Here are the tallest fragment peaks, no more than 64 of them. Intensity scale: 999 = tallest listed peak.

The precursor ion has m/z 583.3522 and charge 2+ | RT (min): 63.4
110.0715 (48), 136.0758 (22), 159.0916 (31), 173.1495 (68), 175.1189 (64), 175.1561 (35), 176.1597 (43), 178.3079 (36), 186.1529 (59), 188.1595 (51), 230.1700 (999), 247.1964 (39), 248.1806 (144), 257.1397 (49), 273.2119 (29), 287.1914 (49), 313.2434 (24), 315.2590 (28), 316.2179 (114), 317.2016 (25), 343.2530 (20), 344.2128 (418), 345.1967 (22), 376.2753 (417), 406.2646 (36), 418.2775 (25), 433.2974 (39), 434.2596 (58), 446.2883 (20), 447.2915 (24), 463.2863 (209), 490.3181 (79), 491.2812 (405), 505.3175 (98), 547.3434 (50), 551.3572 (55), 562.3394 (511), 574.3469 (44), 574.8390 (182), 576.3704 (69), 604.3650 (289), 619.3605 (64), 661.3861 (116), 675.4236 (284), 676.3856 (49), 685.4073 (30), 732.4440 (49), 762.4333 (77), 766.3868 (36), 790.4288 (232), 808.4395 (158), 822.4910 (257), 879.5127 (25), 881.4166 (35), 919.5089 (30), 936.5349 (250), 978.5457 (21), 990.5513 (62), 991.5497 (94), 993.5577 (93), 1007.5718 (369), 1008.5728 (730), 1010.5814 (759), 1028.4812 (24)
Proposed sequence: (tmt)-GFLEGGK(tmt) (high, 99%)
Precursor mass error: -0.9 ppm
Intensity explained: 28%
Cleavages seen: 6 of 6
Measured neutral mass: 1164.690 Da
Order taken from the database: none
Interpreted peaks:
- 376.2753: y(1)
- 433.2974: y(2)
- 490.3181: y(3)
- 619.3605: y(4)
- 732.4440: y(5)
- 879.5127: y(6)
- 287.1914: b(1)
- 434.2596: b(2)
- 547.3434: b(3)
- 676.3856: b(4)
- 790.4288: b(6)
- 406.2646: a(2)
- 762.4333: a(6)
- 574.3469: prec-H2O 2+
- 574.8390: prec-NH3 2+
- 230.1700: tag ion

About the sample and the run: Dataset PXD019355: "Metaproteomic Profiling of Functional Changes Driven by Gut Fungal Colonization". Sample from Mus musculus. Recorded for this sample: material: jejunal tissue. The enzyme used for digestion was trypsin. Precursors were fragmented using HCD; instrument: Orbitrap Fusion Lumos.